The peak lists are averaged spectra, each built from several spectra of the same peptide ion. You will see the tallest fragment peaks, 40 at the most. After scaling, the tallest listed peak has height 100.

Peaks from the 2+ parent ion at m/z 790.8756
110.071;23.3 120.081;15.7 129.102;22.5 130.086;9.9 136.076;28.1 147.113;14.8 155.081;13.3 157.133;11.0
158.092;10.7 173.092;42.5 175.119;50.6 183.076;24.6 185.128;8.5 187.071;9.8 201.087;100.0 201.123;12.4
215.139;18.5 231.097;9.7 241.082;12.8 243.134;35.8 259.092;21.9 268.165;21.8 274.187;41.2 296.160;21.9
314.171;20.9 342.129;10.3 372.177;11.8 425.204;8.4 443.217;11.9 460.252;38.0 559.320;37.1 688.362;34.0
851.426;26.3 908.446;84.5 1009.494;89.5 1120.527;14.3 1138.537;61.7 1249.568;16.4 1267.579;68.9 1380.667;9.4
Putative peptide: EAIEETGYEVGEVR [0.99]
PTMs: none; Theoretical neutral mass: 1579.7366 Da; Share of listed intensity explained: 87%; Bonds covered: 11 of 13; Source protein: GDP-mannose pyrophosphatase (nudK, P37128); Residues the ladder does not order: E1-A2, G11-E12
Peak labels:
136.076	imm(Y)
157.133	int AI-CO
158.092	y1-NH3
173.092	a2
175.119	y1
183.076	b2-H2O
185.128	int AI
187.071	int GE
201.087	b2
215.139	int IE-CO
231.097	int ET
241.082	int EE-H2O
243.134	int IE
259.092	int EE
274.187	y2
296.160	b3-H2O
314.171	b3
372.177	int IEE
425.204	b4-H2O
443.217	b4
460.252	y4
559.320	y5
688.362	y6
851.426	y7
908.446	y8
1009.494	y9
1120.527	y10-H2O
1138.537	y10
1249.568	y11-H2O
1267.579	y11
1380.667	y12

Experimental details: Sampled organism(s): Escherichia coli. Precursors were fragmented using HCD.